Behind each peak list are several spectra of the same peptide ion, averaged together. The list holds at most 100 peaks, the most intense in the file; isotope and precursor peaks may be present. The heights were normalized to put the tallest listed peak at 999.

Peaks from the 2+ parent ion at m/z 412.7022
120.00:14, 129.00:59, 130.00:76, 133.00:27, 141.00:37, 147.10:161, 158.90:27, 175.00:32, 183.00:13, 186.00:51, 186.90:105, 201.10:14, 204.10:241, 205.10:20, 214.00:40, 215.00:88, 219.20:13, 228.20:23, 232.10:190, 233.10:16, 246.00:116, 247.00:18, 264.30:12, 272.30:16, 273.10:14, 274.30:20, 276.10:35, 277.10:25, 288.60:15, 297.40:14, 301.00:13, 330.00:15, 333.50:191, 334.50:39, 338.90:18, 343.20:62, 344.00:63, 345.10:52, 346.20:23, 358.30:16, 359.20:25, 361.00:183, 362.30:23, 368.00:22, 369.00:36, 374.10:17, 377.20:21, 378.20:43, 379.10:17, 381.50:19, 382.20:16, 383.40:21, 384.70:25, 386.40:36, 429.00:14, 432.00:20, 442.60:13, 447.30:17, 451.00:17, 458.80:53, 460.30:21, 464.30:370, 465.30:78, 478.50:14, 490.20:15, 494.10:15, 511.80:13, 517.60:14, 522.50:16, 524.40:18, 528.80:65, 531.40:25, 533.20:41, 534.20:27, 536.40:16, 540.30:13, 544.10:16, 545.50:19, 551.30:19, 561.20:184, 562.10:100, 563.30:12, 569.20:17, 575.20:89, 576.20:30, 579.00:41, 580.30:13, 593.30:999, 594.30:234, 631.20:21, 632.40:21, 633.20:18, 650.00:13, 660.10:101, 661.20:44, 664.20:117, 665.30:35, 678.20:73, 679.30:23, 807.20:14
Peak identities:
* 129.00 = y1-H2O
* 130.00 = y1-NH3
* 133.00 = a1
* 147.10 = y1
* 204.10 = a2
* 214.00 = b2-H2O
* 215.00 = b2-NH3
* 228.20 = y2-H2O
* 232.10 = b2
* 246.00 = y2
* 343.20 = b3-H2O
* 361.00 = b3
* 432.00 = b4
* 464.30 = y4
* 465.30 = y4 13C
* 561.20 = b5-H2O
* 575.20 = y5-H2O
* 593.30 = y5
* 594.30 = y5 13C
* 660.10 = b6-H2O
* 661.20 = b6-H2O 13C
* 664.20 = y6
* 665.30 = y6 13C
* 678.20 = b6
* 679.30 = b6 13C
Leading candidate: C[Carbamidomethyl]AEAFVK (99%)
Mods: carbamidomethylation on C1
Molecular formula: C36H57N9O11S
Theoretical neutral mass: 823.3898 Da
Backbone bonds with an ion: 6 of 6
Source protein: Glycerol-3-phosphate dehydrogenase [NAD(+)] 1 (gpd1, P21696)
Protein's organism: Schizosaccharomyces pombe
Residues whose order the peaks leave open: none

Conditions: The sample comes from Schizosaccharomyces pombe. How were the ions fragmented? By CID. Fragment m/z values are accurate only to about 0.5.